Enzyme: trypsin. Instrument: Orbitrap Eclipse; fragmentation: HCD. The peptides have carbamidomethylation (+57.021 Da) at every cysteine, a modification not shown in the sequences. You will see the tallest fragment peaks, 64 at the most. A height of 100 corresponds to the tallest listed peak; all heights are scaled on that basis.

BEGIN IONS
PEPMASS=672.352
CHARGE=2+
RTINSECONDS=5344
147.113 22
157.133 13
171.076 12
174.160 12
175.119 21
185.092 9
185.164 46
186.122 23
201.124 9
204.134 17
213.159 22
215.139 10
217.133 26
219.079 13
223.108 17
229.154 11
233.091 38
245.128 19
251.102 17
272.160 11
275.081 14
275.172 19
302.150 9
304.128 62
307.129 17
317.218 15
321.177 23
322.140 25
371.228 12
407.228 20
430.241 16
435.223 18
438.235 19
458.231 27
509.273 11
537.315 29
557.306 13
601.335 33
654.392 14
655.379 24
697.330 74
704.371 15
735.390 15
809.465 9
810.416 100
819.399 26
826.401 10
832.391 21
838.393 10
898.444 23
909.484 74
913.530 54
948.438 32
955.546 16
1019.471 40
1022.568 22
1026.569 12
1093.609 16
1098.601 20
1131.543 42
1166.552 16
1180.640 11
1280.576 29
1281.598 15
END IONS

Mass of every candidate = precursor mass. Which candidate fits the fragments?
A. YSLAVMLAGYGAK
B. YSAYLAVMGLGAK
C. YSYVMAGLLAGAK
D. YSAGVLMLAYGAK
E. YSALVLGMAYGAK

(E)

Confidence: near certain
Peak labels:
810.416  y(8)
909.484  y(9)
697.330  y(7)
304.128  b(3)-H2O
233.091  b(2)-H2O
322.140  b(3)
1022.568  y(10)
147.113  y(1)
407.228  a(4)
275.172  y(3)
438.235  y(4)
435.223  b(4)
251.102  b(2)
223.108  a(2)
1093.609  y(11)
371.228  internal-SALV
509.273  y(5)
272.160  internal-SAL
1180.640  y(12)
201.124  y(2)-NH3